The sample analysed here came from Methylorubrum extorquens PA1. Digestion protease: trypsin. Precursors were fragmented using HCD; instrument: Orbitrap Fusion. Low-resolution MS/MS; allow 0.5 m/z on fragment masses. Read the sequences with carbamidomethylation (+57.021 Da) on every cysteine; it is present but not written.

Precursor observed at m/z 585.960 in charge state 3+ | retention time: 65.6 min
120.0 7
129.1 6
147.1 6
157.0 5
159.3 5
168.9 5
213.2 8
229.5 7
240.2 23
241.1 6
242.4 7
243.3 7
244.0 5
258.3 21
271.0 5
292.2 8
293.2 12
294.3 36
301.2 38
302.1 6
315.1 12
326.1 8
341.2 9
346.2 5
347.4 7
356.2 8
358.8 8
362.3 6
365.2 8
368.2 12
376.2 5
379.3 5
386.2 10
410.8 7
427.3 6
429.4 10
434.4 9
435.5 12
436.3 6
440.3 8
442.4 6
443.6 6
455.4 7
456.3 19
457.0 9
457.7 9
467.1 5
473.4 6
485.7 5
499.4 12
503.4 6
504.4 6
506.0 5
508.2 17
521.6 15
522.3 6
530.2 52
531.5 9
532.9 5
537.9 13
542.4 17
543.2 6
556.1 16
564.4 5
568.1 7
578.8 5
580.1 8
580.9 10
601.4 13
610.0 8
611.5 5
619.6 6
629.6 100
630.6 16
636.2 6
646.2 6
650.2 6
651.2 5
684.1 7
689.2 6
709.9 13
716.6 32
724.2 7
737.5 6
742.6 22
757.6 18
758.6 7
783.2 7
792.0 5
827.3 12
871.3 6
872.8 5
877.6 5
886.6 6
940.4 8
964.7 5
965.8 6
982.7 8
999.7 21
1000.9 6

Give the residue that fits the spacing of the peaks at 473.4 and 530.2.
The interval measures 56.8 and matches glycine (G), residue mass 57.0.

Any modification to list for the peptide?
No, there is none to report.

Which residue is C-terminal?
Lysine, written K.

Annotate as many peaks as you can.
294.3: y2 +FK
542.4: y4 +TF
742.6: y6 +LS
999.7: y8 +EQ
301.2: b3 +SRG
473.4: b5 +DG
530.2: b6 +G
886.6: b9 +VQE
508.2: b10++ +Q
455.4: b5-H2O
456.3: b5-NH3
601.4: a7
629.6: y5 or b7
580.1: parent-H2O+++
1000.9: y8 isotope

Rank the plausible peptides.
{"SRGDGGVQEQLSTFFK": "very strong"}

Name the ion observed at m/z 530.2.
The ion b6 accounts for m/z 530.2: the first 6 residues (SRGDGG), charge 1+.